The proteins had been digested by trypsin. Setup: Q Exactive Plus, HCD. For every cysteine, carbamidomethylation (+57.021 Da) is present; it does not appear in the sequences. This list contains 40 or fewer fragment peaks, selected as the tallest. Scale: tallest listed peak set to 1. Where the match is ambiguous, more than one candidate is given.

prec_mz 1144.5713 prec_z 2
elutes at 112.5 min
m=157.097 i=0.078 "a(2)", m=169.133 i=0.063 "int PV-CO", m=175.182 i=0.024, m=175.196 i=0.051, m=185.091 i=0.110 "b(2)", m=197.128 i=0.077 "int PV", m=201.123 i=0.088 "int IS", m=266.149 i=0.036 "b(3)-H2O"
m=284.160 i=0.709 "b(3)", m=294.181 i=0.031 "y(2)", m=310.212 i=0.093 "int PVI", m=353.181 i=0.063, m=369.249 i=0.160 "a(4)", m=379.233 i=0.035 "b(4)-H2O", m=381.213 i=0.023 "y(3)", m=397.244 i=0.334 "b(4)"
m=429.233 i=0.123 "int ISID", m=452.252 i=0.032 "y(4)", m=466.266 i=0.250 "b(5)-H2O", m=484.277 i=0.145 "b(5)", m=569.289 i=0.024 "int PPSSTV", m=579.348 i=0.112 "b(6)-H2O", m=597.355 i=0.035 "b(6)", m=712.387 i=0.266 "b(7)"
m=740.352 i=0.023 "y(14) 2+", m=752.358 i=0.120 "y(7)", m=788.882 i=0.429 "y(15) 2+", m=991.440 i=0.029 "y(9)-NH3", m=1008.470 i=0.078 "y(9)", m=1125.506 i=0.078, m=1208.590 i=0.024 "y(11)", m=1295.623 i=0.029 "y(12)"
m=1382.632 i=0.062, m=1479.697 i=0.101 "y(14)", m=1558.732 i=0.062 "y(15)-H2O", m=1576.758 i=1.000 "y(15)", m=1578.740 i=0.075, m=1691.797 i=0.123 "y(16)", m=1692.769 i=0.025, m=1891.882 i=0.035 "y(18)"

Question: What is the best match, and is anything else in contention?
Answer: SPVISIDPPSSTVQQGQDASFK, 99%